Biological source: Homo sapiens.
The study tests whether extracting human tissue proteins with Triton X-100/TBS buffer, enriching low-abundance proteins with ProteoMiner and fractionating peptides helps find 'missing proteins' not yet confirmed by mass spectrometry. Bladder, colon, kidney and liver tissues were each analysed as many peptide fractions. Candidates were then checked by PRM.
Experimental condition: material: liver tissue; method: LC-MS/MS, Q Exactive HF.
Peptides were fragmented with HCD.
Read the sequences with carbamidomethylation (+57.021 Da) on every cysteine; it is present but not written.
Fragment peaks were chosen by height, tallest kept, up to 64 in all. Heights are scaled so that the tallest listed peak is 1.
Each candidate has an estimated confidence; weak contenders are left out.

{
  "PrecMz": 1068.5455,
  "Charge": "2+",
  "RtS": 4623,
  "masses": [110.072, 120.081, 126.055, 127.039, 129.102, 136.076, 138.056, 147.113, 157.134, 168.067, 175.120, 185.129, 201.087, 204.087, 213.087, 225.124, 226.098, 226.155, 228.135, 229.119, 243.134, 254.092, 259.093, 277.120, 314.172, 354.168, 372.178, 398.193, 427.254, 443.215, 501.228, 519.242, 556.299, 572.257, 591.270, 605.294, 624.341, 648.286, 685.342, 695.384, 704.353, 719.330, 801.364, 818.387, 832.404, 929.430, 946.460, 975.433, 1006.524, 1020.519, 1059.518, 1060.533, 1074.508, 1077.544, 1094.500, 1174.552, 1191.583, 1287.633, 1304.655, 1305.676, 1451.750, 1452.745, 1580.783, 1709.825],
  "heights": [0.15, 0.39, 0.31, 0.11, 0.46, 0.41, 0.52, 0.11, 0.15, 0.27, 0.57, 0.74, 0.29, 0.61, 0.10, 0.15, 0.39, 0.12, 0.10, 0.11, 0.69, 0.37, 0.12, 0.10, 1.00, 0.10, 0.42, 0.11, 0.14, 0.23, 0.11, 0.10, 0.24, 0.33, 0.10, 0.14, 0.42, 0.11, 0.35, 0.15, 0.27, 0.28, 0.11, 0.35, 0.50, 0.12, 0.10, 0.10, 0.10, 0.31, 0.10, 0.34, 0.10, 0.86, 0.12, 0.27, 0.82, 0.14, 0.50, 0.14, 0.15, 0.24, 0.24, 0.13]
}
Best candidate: LAELEEFINGPNNAHIQQV
Match probability: 0.99
Modifications: none | Chemical formula: C94H146N26O31 | Calculated monoisotopic mass: 2135.0647 Da | Protein: Clathrin heavy chain 1 (CLTC, Q00610) | Position in protein: 1183-1201 | Species: Homo sapiens | Observed mass: 2135.076 Da | Residues the ladder does not order: L1-A2, P11-N13, H15-V19
Fragment ions:
110.072,immonium H
120.081,immonium F
157.134,a2
185.129,b2
201.087,AE internal
225.124,EL-H2O internal
228.135,y2-H2O
229.119,y2-NH3
243.134,EL internal
259.093,EE internal
277.120,EF internal
314.172,b3
354.168,ELE-H2O internal
372.178,ELE internal
427.254,b4
443.215,AELE internal
519.242,LEEF internal
556.299,b5
624.341,y5
685.342,b6
695.384,y6
832.404,b7
1020.519,y9
1060.533,y10-NH3
1077.544,y10
1174.552,y11-NH3
1191.583,y11
1287.633,y12-NH3
1304.655,y12
1451.750,y13
1452.745,y13 isotope
1580.783,y14
1709.825,y15